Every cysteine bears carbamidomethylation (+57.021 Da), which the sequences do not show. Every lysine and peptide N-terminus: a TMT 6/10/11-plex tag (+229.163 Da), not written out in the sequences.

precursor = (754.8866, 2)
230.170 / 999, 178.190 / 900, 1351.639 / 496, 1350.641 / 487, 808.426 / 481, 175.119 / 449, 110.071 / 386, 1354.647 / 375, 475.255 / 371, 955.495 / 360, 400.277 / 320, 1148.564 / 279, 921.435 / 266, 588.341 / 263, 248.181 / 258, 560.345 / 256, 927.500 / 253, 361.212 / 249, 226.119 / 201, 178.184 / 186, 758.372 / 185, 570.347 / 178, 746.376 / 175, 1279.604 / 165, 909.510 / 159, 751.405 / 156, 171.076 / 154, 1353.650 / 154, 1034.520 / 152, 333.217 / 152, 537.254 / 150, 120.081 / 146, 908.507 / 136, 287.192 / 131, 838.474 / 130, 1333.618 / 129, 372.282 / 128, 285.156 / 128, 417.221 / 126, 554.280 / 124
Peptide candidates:
- MNLYGFHGGQR | 99%
PTMs: only the fixed ones | Precursor error: +1.9 ppm | Intensity explained: 55% | Cleavages seen: 8 of 10 | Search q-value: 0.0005
Identified fragments:
mz,ion
110.071,immonium H
120.081,immonium F
175.119,y1+
230.170,intact tag
333.217,a1+
361.212,b1+
417.221,y4+
475.255,b2+
537.254,y5-NH3+
554.280,y5+
560.345,a3+
588.341,b3+
746.376,parent-NH3++
751.405,b4+
758.372,y7+
808.426,b5+
921.435,y8+
927.500,a6+
955.495,b6+
1034.520,y9+
1148.564,y10+

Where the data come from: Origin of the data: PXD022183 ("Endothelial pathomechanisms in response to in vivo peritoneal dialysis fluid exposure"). Origin (species): Homo sapiens. The proteins had been digested by trypsin. MS instrument: Q Exactive | fragmentation: HCD.